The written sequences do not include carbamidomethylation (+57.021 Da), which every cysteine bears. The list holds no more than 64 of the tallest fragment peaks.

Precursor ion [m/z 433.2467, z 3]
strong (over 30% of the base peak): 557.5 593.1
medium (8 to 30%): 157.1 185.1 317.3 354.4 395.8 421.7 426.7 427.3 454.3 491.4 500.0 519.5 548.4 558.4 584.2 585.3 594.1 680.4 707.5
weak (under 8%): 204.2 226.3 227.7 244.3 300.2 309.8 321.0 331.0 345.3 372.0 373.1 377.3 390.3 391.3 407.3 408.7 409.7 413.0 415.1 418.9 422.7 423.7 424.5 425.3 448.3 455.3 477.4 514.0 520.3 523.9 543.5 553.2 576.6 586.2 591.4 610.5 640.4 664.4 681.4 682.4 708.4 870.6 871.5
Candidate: LADKYPGVHIGK (0.99)
Modifications: none
Precursor mass error: -0.6 ppm
Intensity explained: 54%
Backbone bonds with an ion: 9 of 11
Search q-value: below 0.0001
Species: Rattus norvegicus
Measured neutral mass: 1296.718 Da
Peaks accounted for: y2 at 204.2 | y3 at 317.3 | y4 at 454.3 | y6 at 610.5 | y7 at 707.5 | y7 2+ at 354.4 | y8 at 870.6 | y9 2+ at 500.0 | y10 2+ at 557.5 | y11 2+ at 593.1 | y11 3+ at 395.8 | b2 at 185.1 | b5 at 591.4 | b9 2+ at 491.4 | a2 at 157.1 | y4 M+1 at 455.3 | y7 M+1 at 708.4 | y8 M+1 at 871.5

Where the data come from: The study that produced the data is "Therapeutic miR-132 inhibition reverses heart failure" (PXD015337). Source species: Rattus norvegicus. The proteins underwent trypsin digestion. Acquisition was done on Orbitrap Fusion Lumos. Fragment masses are of low resolution, good to about 0.5 m/z.